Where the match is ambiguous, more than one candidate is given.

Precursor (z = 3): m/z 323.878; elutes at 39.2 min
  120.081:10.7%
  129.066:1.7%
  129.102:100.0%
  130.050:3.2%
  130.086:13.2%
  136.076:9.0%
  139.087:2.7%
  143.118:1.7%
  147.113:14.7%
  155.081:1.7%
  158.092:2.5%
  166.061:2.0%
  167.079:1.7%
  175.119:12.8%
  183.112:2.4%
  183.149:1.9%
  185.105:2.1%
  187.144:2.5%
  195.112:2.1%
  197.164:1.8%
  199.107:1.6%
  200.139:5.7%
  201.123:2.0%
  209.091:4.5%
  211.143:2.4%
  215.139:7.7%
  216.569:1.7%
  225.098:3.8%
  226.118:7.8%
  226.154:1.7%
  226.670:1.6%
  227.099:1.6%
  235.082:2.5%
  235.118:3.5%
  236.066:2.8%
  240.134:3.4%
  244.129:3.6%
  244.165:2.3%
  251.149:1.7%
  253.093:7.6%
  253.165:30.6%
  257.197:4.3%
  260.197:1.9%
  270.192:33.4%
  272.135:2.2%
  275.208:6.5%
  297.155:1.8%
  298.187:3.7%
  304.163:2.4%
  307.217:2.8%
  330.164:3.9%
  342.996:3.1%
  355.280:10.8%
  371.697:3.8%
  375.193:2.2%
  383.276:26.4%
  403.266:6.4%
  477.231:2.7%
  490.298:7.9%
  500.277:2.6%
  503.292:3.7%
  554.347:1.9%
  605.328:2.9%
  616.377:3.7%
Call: IRLPSGAKK 99%
Elemental formula: C43H80N14O11; Monoisotopic mass: 968.6131 Da; Explained intensity: 59%; Bonds covered: 6 of 8; Observed mass: 968.612 Da; Order taken from the database: I1-R2, G6-A7
Ions assigned: 129.102 (y1-H2O) | 130.086 (y1-NH3) | 147.113 (y1) | 253.165 (b2-NH3) | 257.197 (y2-H2O) | 270.192 (b2) | 275.208 (y2) | 355.280 (a3) | 383.276 (b3) | 403.266 (y4) | 490.298 (y5)

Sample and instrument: Cleaved with trypsin. These are HCD spectra acquired on Q Exactive.